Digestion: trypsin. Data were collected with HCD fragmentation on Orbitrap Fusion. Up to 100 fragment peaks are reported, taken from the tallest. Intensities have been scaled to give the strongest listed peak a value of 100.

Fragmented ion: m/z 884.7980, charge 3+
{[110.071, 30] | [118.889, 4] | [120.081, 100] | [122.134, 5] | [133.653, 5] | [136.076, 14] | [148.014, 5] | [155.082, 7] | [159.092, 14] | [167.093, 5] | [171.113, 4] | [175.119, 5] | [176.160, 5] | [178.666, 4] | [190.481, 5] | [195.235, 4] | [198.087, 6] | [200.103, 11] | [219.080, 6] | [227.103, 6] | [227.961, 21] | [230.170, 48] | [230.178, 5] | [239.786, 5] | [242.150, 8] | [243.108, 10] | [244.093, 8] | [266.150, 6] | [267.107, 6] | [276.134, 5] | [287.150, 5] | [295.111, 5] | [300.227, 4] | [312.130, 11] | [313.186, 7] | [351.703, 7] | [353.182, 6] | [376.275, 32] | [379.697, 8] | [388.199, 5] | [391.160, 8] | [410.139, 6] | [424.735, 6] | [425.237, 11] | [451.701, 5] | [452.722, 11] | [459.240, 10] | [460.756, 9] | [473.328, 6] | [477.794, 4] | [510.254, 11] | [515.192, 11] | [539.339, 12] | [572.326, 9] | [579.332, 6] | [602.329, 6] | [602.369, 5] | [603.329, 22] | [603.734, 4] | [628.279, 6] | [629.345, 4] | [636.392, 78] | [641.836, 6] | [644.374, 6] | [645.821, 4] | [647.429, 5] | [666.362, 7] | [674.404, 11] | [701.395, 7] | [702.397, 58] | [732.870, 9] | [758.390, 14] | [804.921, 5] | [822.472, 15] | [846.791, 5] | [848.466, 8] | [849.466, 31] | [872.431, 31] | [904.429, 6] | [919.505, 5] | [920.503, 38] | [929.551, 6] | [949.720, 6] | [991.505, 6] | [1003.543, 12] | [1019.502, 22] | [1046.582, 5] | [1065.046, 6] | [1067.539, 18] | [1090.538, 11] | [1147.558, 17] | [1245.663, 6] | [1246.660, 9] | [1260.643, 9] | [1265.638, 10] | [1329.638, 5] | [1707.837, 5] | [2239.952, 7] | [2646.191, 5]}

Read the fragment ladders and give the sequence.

The 3+ precursor ion, m/z 884.7980, has neutral mass 2651.372 Da.

From a start of water plus a proton (19.018), the y ions read from the C-terminal end:
y1 376.275: +357.257 = K(+229.16)
y2 539.339: +163.064 = Y
y3 636.392: +97.053 = P
y4 822.472: +186.080 = W
End of the y ladder to MH+: 1829.91 = residues not identified by this step

b ions: N-terminus first, starting mass one proton (1.007):
b2 459.240: +458.233 = a gap that may be D + N, after taking off the terminal +229.16 (this step gives no order)
b3 572.326: +113.086 = L/I
b4 629.345: +57.019 = G
b5 758.390: +129.045 = E
b6 872.431: +114.041 = N
b7 1019.502: +147.071 = F
b8 1090.538: +71.036 = A
b9 1147.558: +57.020 = G
b10 1260.643: +113.085 = L/I

Between the cleavages of b 1260.643 and y 822.472, by the precursor mass: 570.27 = residues not identified by this step

So far the sequence reads [458.233]LGENFAGL[570.27]WPYK(+229.16), with masses in place of the unread parts. L stands for leucine or isoleucine, which have the same mass.

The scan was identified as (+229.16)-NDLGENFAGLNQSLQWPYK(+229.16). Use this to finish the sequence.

458.233 Da is (+229.16)-ND, whose residues add up to 458.233.
570.27 Da is NQSLQ, whose residues add up to 570.276.
Calculated mass 2651.375 Da; observed 2651.372 Da.

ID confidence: 99%
Assigned peaks:
| m/z | ion |
|---|---|
| 376.28 | y1 |
| 539.34 | y2 |
| 636.39 | y3 |
| 822.47 | y4 |
| 459.24 | b2 |
| 572.33 | b3 |
| 629.35 | b4 |
| 758.39 | b5 |
| 872.43 | b6 |
| 1019.50 | b7 |
| 1090.54 | b8 |
| 1147.56 | b9 |
| 1260.64 | b10 |
| 1046.58 | y6-NH3 |
| 991.51 | a7 |
| 242.15 | internal AGL |
| 276.13 | internal FAG |
| 391.16 | internal ENF |
| 120.08 | immonium F |
| 136.08 | immonium Y |
| 159.09 | immonium W |
| 230.17 | cleaved tag |